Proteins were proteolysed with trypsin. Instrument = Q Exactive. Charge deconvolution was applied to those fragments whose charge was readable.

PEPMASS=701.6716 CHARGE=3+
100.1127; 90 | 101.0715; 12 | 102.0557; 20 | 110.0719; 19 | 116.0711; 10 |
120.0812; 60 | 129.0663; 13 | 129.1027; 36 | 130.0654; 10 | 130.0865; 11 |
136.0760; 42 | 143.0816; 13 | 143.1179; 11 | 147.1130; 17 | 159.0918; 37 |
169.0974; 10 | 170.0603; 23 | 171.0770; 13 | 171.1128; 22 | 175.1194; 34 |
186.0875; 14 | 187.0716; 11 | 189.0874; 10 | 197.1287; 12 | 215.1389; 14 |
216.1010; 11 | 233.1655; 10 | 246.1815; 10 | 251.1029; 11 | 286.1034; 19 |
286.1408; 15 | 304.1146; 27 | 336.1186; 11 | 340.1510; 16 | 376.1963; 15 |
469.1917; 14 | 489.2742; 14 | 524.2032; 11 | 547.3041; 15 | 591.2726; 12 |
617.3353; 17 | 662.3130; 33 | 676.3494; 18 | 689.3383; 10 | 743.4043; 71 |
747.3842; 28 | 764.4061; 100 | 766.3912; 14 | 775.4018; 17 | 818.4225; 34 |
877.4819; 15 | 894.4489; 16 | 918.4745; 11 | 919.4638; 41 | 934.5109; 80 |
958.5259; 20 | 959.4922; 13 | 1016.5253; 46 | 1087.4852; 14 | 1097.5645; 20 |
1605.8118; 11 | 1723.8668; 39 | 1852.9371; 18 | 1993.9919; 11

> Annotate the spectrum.
y1: 175.1194
y4: 547.3041
y5: 676.3494
y6: 747.3842
y7: 818.4225
y8: 919.4638
y9: 1016.5253
y15^2+: 894.4489
b8: 1087.4852
y16-CH4SO: 1852.9371
immonium Q: 101.0715
immonium E: 102.0557
immonium W: 159.0918

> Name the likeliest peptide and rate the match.
WEEM[+15.9949]RPELPTAAELQMR
Confidence in the match: 0.98
Other contenders: n/a

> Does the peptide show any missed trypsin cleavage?
No site was missed.

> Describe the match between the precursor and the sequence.
The m/z should be 701.6714 in theory, so the error is +0.2 ppm.

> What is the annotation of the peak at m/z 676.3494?
The m/z 676.3494 peak is y5, meaning the last 5 residues (ELQMR), charge 1+.

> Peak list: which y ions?
y1, y4, y5, y6, y7, y8, y9 and y15.